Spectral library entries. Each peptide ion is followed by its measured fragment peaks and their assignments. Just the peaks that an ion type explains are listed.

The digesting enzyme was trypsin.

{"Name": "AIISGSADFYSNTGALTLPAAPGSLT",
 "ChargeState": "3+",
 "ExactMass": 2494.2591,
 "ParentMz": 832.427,
 "ions": {"136.076": [109, "Y immonium"], "141.102": [74, "int PA-CO"], "155.081": [113, "int PG"], "157.133": [332, "a2"], "169.097": [211, "int PA"], "185.128": [370, "b2"], "201.123": [107, "int IS"], "233.151": [73, "y2"], "298.213": [149, "b3"], "337.188": [172, "int PAAP"], "355.197": [278, "int PGSL"], "385.244": [109, "b4"], "456.243": [155, "y5-H2O"], "474.256": [999, "y5"], "481.241": [70, "int PAAPGS"], "545.292": [130, "y6"], "695.371": [83, "y8-H2O"], "713.382": [338, "y8"], "715.352": [107, "b8"], "826.462": [79, "y9"], "862.433": [123, "b9"], "1025.497": [112, "b10"], "1112.526": [70, "b11"], "1309.603": [87, "b13-H2O"], "1366.626": [185, "b14-H2O"], "1455.682": [81, "b15"]}}
Match probability: 99%